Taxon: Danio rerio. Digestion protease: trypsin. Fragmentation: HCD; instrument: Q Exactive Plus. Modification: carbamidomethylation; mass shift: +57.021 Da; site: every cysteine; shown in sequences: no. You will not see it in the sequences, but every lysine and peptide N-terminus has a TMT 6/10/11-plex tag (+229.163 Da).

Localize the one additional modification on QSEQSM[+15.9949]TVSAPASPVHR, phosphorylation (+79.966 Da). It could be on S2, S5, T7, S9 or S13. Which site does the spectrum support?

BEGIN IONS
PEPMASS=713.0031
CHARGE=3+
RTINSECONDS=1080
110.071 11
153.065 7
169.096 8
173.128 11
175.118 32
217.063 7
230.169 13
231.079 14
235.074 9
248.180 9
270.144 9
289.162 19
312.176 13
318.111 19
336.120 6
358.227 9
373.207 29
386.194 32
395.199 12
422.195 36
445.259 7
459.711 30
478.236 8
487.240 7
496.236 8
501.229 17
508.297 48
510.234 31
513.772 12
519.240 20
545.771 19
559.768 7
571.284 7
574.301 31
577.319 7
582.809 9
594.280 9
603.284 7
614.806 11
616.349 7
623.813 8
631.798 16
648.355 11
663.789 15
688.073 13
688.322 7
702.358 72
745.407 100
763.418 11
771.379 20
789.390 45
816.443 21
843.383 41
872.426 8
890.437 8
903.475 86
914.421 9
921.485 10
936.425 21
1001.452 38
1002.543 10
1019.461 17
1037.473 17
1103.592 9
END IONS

y(7)++ at 422.195, y(7) at 843.383 and y(8) at 914.421: consistent with S13, not with S9. The ion evidence from y(7)++ at 422.195, y(7) at 843.383 and y(9) at 1001.452 matches a modified S13 and not a modification on T7. Putting the modification on S13 matches b(5) at 789.390, y(7) at 843.383 and y(9) at 1001.452; putting it on S5 does not. Site: S13. Peptide: QSEQSM[+15.9949]TVSAPAS[+79.9663]PVHR.

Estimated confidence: 99%
Fragment assignments: 110.071 = immonium H, 169.096 = int(AP), 175.118 = y(1), 217.063 = int(SM[+15.9949]-H2O), 230.169 = whole tag, 235.074 = int(SM[+15.9949]), 289.162 = y(5)-H3PO4++, 312.176 = y(2), 318.111 = int(SM[+15.9949]T-H2O), 336.120 = int(SM[+15.9949]T), 358.227 = b(1), 373.207 = y(7)-H3PO4++, 422.195 = y(7)++, 445.259 = b(2), 501.229 = y(9)++, 508.297 = y(4), 574.301 = b(3), 577.319 = y(5)-H3PO4, 648.355 = y(6)-H3PO4, 702.358 = b(4), 745.407 = y(7)-H3PO4, 771.379 = b(5)-H2O, 789.390 = b(5), 816.443 = y(8)-H3PO4, 843.383 = y(7), 872.426 = b(6)-CH4SO, 903.475 = y(9)-H3PO4, 914.421 = y(8), 936.425 = b(6), 1001.452 = y(9), 1002.543 = y(10)-H3PO4, 1019.461 = b(7)-H2O, 1037.473 = b(7), 1103.592 = y(11)-H3PO4